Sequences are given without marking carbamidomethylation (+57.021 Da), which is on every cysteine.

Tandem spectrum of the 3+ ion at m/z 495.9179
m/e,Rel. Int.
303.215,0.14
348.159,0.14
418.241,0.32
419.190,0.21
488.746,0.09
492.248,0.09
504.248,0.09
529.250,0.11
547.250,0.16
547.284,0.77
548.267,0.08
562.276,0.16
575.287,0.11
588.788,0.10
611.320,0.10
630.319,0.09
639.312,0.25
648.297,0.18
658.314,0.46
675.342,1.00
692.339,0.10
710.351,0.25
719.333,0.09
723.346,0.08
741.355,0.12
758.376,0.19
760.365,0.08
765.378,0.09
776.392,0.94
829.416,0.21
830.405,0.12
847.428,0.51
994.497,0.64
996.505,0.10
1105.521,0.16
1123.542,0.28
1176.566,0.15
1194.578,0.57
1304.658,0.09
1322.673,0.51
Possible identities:
#1 YKAEFATQEDRK, probability 99%
Modified residues: none; Chemical formula: C65H100N18O22; Monoisotopic mass: 1484.7260 Da; Matched intensity: 85%; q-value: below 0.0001; Precursor neutral mass: 1484.732 Da; Stretches of unproven order: R11-K12
Matched peaks:
303.22	y2
418.24	y3
547.28	y4
675.34	y5
776.39	y6
847.43	y7
994.50	y8
1123.54	y9
562.28	y9^2
1194.58	y10
1322.67	y11
492.25	b4
639.31	b5
710.35	b6
658.31	y5-17
758.38	y6-18
829.42	y7-18
830.41	y7-17
488.75	y8-18^2
1105.52	y9-18
1176.57	y10-18
588.79	y10-18^2
1304.66	y11-18
692.34	b6-18
611.32	a5
419.19	int AEFA

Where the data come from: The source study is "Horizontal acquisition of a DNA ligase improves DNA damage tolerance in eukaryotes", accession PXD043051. Sample source (organism): Adineta vaga. For digestion, trypsin was used. Data acquired on timsTOF Pro.